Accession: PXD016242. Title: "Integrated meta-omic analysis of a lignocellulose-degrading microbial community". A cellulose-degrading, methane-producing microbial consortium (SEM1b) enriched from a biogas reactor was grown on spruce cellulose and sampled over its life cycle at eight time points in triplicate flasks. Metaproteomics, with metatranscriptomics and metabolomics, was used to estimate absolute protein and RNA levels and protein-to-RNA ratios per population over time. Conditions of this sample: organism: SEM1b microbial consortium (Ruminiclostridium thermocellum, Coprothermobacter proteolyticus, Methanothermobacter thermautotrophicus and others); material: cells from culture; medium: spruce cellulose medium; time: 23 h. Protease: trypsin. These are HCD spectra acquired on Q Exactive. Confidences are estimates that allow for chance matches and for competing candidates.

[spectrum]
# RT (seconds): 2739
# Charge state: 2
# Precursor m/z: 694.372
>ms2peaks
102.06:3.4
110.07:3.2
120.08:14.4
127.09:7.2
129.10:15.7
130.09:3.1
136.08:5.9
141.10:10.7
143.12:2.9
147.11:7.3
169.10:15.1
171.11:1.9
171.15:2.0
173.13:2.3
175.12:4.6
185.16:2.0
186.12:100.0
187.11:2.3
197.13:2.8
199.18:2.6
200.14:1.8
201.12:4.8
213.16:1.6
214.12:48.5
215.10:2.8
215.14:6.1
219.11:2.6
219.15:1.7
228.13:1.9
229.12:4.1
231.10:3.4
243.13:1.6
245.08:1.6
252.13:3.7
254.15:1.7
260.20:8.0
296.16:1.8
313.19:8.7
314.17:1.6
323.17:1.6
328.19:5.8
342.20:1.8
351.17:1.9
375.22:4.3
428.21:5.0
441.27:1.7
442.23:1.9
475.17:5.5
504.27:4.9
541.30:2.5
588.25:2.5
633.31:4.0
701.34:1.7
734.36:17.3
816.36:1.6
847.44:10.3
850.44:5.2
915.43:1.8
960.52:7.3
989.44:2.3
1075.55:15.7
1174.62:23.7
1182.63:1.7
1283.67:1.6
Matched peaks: 147.11 [y1], 260.20 [y2], 375.22 [y3], 504.27 [y4], 633.31 [y5], 734.36 [y6], 847.44 [y7], 960.52 [y8], 1075.55 [y9], 1174.62 [y10], 214.12 [b2], 313.19 [b3], 428.21 [b4], 541.30 [b5], 129.10 [y1-H2O], 130.09 [y1-NH3], 296.16 [b3-NH3], 186.12 [a2], 187.11 [int VD-CO], 197.13 [int IT-H2O], 201.12 [int DL-CO], 215.10 [int VD], 215.14 [int IT], 229.12 [int DL], 231.10 [int TE], 245.08 [int ED], 314.17 [int VVD], 328.19 [int VDL], 342.20 [int DLI], 441.27 [int VDLI], 475.17 [int TEED], 102.06 [immonium E]
Interpretation: NVVDLITEEDLK
How sure: 99%
PTMs: none
Calculated mass: 1386.7242 Da
Bond coverage: 10 of 11
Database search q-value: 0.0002
Taxon: Coprothermobacter proteolyticus
Observed mass: 1386.729 Da
Order not fixed by the main ion series: N1-V2